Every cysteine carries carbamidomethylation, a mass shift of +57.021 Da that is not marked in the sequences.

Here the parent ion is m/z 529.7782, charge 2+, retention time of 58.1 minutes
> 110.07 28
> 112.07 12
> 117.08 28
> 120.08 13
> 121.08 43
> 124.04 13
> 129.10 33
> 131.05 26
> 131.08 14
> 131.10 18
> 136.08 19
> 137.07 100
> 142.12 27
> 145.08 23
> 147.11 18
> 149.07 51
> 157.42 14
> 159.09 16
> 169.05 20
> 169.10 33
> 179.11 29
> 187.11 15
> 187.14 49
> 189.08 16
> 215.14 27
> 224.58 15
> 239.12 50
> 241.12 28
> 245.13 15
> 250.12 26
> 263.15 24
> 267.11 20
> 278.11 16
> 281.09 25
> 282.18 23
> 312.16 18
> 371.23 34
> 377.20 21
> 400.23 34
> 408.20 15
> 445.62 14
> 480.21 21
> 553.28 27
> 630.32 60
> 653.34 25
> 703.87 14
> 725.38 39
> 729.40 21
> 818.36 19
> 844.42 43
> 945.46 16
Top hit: LTDVTEGPAR (very strong, 99%)
PTMs: none; Chemical formula: C44H75N13O17; Calculated mass: 1057.5404 Da; Intensity explained: 18%; Protein: Uncharacterized protein (LOC112291871, A0A2K1JID4); Position in protein: 621-630; Neutral mass: 1057.542 Da; Order not shown by the fragments: D3-V4, T5-E6, G7-R10
Marked peaks:
mz,ion
400.23,y4
630.32,y6
844.42,y8
945.46,y9
215.14,b2
312.16,b3-H2O
187.14,a2

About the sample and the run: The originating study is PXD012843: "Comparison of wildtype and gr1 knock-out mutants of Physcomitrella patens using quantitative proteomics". Sample species: Physcomitrium patens. Sample conditions: material: protonema; treatment: low light; mixed genotypes: wild type background (plastid roGFP2 sensor line) and gr1 knockout. The peptides come from proteins digested with trypsin. Peptides were fragmented with HCD and the spectra were recorded on Q Exactive.